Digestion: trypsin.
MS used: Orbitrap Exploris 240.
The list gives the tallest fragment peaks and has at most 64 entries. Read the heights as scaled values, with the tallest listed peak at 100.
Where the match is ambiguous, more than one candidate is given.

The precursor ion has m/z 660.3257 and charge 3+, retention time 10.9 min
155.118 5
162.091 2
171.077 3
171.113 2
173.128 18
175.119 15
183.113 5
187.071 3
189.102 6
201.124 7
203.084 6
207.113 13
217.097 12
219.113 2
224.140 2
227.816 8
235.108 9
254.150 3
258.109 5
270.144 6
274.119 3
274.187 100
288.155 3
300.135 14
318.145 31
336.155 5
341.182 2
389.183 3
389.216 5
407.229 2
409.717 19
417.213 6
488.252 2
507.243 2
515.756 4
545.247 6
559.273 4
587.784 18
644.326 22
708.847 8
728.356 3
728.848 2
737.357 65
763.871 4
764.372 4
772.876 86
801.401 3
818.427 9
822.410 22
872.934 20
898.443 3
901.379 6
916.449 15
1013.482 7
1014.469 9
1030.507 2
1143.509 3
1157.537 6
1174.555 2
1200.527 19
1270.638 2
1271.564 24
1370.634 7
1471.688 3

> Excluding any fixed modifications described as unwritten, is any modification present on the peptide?
No reportable modification.

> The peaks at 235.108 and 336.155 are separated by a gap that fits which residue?
They sit 101.047 apart, and that matches threonine (T) (residue mass 101.048).

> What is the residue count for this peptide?
18 amino acid residues.

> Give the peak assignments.
175.119: y1
274.187: y2
389.216: y3
818.427: y6
409.717: y6(2+)
1030.507: y8
515.756: y8(2+)
559.273: y9(2+)
1174.555: y10
587.784: y10(2+)
644.326: y11(2+)
708.847: y12(2+)
737.357: y13(2+)
772.876: y14(2+)
822.410: y15(2+)
872.934: y16(2+)
916.449: y17(2+)
235.108: b2
336.155: b3
801.401: y6-NH3
1013.482: y8-NH3
507.243: y8-NH3(2+)
1157.537: y10-NH3
728.356: y13-H2O(2+)
728.848: y13-NH3(2+)
763.871: y14-H2O(2+)
217.097: b2-H2O
318.145: b3-H2O
417.213: b4-H2O
488.252: b5-H2O
207.113: a2
171.113: internal VA
173.128: internal TV-CO
183.113: internal TV-H2O
187.071: internal GE
201.124: internal TV
258.109: internal AGE
270.144: internal STV-H2O
274.119: internal SW
288.155: internal STV
545.247: internal DSWR
764.372: y14-H2O(2+) isotope

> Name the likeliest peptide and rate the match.
1. FSTVAGELGSPDSWRDVR - 99%

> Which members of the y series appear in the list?
y1, y2, y3, y6, y8, y9, y10, y11, y12, y13, y14, y15, y16 and y17.

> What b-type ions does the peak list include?
b2 and b3.